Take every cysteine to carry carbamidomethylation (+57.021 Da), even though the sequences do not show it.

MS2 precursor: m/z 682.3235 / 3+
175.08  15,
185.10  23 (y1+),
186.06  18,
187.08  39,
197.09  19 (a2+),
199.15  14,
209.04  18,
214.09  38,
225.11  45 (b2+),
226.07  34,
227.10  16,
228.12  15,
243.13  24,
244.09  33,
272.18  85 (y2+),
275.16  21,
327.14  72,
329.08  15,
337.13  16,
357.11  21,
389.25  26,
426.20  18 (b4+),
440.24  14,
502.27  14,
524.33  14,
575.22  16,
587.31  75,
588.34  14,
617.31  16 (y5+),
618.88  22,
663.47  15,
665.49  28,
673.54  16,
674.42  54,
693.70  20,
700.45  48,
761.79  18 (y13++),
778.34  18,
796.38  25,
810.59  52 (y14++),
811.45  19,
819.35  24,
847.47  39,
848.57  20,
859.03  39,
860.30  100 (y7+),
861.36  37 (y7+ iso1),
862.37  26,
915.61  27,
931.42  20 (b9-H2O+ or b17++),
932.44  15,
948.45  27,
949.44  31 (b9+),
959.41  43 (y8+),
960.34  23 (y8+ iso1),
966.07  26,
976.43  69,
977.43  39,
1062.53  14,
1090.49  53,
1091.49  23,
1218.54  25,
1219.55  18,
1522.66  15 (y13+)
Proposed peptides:
1. HSSNPPLESHVGWVMDSR[Label:13C(6)15N(4)]	99%
Chemical formula: C81[13C]6H131N23[15N]4O28S
Calculated mass: 2043.9460 Da
Backbone bonds with an ion: 9 of 17
Source protein: La-related protein 1 (LARP1, Q6PKG0)
Protein positions: 822-839
Organism: Homo sapiens

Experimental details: The biological material was derived from Homo sapiens. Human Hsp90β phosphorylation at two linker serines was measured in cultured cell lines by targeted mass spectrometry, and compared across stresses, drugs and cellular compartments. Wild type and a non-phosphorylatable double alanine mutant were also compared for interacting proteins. Note that the instrument was Orbitrap Fusion. Fragment tolerance: 0.5 m/z.